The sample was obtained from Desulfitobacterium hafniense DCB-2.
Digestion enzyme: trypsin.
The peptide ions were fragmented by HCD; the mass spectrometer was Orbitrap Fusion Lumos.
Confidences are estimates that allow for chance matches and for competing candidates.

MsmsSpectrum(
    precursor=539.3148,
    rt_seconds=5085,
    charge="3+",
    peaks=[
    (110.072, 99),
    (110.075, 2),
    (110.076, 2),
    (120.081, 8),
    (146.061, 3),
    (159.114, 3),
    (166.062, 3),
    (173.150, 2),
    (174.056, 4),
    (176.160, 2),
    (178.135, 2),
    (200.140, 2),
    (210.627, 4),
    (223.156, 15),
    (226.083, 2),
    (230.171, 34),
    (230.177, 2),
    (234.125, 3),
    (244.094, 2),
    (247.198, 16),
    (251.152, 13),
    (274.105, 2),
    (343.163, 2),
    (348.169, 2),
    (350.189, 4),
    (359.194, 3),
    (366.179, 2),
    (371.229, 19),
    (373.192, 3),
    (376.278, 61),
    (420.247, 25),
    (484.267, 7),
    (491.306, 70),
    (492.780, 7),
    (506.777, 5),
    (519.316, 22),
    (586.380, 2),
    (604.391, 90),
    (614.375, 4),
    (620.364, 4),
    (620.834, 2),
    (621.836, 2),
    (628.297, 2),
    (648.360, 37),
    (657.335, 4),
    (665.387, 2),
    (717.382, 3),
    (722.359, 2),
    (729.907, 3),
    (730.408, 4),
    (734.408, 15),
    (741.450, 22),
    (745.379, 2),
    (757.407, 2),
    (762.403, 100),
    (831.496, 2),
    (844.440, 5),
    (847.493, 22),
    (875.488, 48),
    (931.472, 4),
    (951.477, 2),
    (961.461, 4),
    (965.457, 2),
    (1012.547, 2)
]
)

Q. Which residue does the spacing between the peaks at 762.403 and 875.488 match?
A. Gap 113.085: leucine or isoleucine (L/I), residue mass 113.084.

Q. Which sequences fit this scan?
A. [+229.1629]-W[+3.9949]VENLHLDK[+229.1629] - 0.90

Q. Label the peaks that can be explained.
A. imm(H) 110.072, int(LH-CO) 223.156, int(EN-H2O) 226.083, whole tag 230.171, int(EN) 244.094, int(LH) 251.152, int(VEN) 343.163, int(HLD) 366.179, y4++ 371.229, y1 376.278, b1 420.247, y2 491.306, b6++ 506.777, b2 519.316, y3-H2O 586.380, y3 604.391, a3 620.364, b8++ 620.834, b3 648.360, a4 734.408, y4 741.450, b4-NH3 745.379, b4 762.403, a5 847.493, b5 875.488, b6 1012.547

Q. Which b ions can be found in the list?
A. b1, b2, b3, b4, b5, b6 and b8.

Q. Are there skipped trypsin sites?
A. Missed sites: 0.